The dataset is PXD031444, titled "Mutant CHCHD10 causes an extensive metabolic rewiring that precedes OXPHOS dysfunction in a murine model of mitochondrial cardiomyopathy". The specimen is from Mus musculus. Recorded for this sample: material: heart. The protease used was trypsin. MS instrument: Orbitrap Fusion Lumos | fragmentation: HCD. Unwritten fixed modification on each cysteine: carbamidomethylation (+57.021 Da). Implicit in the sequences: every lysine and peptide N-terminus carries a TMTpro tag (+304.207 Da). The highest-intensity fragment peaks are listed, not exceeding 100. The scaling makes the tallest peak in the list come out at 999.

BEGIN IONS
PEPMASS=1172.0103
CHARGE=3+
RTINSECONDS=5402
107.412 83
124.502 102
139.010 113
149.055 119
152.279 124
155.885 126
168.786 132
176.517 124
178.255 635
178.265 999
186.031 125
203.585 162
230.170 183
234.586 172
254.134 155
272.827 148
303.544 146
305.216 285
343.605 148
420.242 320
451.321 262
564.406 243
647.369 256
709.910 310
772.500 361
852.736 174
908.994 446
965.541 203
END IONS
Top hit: DVQAMHKPVSDLPNLLFLDHALK
Estimated probability: 0.90
Mods: only the fixed ones
Calculated monoisotopic mass: 3512.9999 Da
Share of listed intensity explained: 40%
Cleavages seen: 8 of 22
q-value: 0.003
Protein match: Nebulette (Nebl, B7ZCI2)
Location: 272-294
Species: Mus musculus
Neutral mass: 3513.009 Da
Labelled peaks:
* 305.216 = intact tag
* 420.242 = b1
* 451.321 = y1
* 564.406 = y2
* 647.369 = b3
* 709.910 = b7++
* 772.500 = y4
* 908.994 = b11++
* 965.541 = b12++